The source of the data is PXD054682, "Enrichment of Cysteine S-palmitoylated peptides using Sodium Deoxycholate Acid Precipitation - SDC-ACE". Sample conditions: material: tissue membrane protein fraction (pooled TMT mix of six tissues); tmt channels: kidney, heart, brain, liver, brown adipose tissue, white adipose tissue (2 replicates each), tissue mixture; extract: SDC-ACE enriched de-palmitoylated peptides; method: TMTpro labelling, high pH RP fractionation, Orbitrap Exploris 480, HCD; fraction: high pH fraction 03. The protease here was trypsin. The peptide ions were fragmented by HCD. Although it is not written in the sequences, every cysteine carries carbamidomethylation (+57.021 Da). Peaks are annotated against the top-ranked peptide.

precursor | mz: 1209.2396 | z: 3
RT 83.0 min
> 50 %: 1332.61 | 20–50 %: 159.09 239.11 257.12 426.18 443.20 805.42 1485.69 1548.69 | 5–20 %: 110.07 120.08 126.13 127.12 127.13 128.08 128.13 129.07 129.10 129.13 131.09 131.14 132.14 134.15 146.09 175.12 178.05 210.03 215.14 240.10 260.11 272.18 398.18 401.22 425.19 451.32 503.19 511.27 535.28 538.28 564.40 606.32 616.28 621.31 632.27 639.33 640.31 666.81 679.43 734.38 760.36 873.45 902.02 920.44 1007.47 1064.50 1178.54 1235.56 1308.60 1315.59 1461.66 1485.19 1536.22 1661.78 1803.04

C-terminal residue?
Arginine, R.

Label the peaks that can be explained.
{"120.08": "Imm-F", "129.07": "internal AG", "159.09": "Imm-W", "175.12": "y1", "215.14": "internal IT", "239.11": "b2-H2O", "240.10": "b2-NH3", "257.12": "b2", "401.22": "internal WIT", "425.19": "b3-H2O", "426.18": "b3-NH3", "443.20": "b3", "535.28": "y5", "538.28": "b4-H2O", "606.32": "y6", "632.27": "internal PFTNGD", "639.33": "b5-H2O", "640.31": "b5-NH3", "666.81": "y15++", "734.38": "y8", "805.42": "y9", "920.44": "y10", "1007.47": "y11", "1064.50": "y12", "1178.54": "y13", "1235.56": "y14", "1315.59": "y15-NH3", "1332.61": "y15", "1461.66": "y16", "1485.19": "y30++", "1485.69": "y30++ isotope", "1548.69": "y17", "1661.78": "y18"}

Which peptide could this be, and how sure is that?
QQWITPFTNGDKIGCFALSEPGNGSDAGAASTTAR - 99%

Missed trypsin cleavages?
Missed cleavage count: 1; located after K12.

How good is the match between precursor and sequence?
Error +1.8 ppm vs. calculated m/z 1209.2374.